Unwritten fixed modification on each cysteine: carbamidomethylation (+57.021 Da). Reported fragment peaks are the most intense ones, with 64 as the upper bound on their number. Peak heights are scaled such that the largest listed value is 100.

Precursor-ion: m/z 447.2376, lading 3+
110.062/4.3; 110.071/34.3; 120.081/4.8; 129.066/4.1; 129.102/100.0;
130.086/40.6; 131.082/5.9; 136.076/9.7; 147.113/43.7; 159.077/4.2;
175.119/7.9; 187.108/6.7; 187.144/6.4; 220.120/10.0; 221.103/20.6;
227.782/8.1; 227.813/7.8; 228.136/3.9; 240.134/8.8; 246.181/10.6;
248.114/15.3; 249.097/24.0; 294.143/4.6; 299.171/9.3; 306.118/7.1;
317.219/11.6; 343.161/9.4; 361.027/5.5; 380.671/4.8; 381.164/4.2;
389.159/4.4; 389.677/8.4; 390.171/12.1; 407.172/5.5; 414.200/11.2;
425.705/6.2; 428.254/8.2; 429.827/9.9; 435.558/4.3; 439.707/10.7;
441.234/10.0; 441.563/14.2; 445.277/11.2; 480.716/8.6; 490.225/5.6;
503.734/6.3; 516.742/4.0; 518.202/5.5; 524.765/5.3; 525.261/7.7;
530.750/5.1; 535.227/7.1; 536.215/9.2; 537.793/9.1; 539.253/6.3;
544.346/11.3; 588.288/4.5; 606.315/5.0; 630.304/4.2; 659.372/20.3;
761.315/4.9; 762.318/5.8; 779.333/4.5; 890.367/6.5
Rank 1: QHGTEKDVQAVK (99%)
Mods: none | Mass error: +1.3 ppm | Bond coverage: 7 of 11 | Protein: Protein RRP5 homolog (Pdcd11, Q6NS46) | Protein positions: 1835-1846 | Residues whose order the peaks leave open: Q1-H2, G3-K6
Interpreted peaks: y1-H2O 129.102 | y1 147.113 | y1-NH3 130.086 | H immonium 110.071 | b2-NH3 249.097 | y6 659.372 | b2-H2O 248.114 | precursor-NH3^3 441.563 | b7-NH3^2 390.171 | y3 317.219 | y5 544.346 | DVQA internal 414.200 | y4 445.277 | b8-NH3^2 439.707 | y2 246.181 | precursor-H2O^3 441.234 | DVQ internal 343.161 | VQA internal 299.171 | b5-NH3 536.215 | y10^2 537.793 | b7-H2O^2 389.677 | y4-NH3 428.254 | b5-H2O 535.227 | b3-NH3 306.118 | b9-NH3^2 503.734 | b10-NH3^2 539.253 | GT-CO internal 131.082 | b4-NH3 407.172 | b11-H2O^2 588.288 | b7-NH3 779.333 | GT internal 159.077 | VQ internal 228.136

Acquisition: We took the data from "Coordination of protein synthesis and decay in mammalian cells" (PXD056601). The sample is from Mus musculus. FASP digestion (TCEP reduction, iodoacetamide alkylation, trypsin/LysC), C18 StageTip desalting; nanoLC on 50 cm C18 column, 150 min gradient, Orbitrap Exploris 480, data-dependent HCD acquisition, label-free quantification. Protease used: trypsin. Tandem mass spectra were obtained on Orbitrap Exploris 480 by means of HCD fragmentation.